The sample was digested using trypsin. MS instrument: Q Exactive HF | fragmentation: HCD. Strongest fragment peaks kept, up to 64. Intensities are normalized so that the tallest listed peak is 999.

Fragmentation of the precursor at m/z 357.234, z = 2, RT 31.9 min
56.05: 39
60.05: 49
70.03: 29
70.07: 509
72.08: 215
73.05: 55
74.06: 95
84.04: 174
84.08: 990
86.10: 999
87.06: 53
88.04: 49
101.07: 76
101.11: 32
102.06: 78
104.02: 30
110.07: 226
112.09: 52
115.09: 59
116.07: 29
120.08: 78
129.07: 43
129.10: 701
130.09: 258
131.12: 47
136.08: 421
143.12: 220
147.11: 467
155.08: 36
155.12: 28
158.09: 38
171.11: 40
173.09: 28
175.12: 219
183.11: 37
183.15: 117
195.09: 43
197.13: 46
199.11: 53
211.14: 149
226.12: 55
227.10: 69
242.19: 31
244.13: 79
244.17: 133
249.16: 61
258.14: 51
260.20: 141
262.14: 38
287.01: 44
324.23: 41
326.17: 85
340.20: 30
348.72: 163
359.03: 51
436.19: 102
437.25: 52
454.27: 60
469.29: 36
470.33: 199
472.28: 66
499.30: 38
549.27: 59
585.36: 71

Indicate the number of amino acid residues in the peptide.
7 residues long.

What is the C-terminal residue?
Lysine, symbol K.

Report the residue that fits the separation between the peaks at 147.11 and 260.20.
The step is 113.09; leucine or isoleucine (L/I) has residue mass 113.08 and matches it.

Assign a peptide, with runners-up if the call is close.
TAAPLIK 0.90

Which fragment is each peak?
imm. P (70.07), a1 (74.06), imm. K-NH3 (84.08), imm. L/I (86.10), imm. K (101.11), y1-H2O (129.10), y1-NH3 (130.09), y1 (147.11), b2-H2O (155.08), b2 (173.09), b3-H2O (226.12), y2-H2O (242.19), b3 (244.13), y2 (260.20), PLI internal (324.23), precursor-NH3++ (348.72), b5 (454.27), y4 (470.33)

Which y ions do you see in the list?
y1, y2 and y4.

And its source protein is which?
Protein TALPID3 (KIAA0586, Q9BVV6), residues 174 to 180.

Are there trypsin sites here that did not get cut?
Missed cleavages: none.

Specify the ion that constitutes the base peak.
Peak m/z 86.10 -> imm. L/I: the immonium ion of leucine or isoleucine.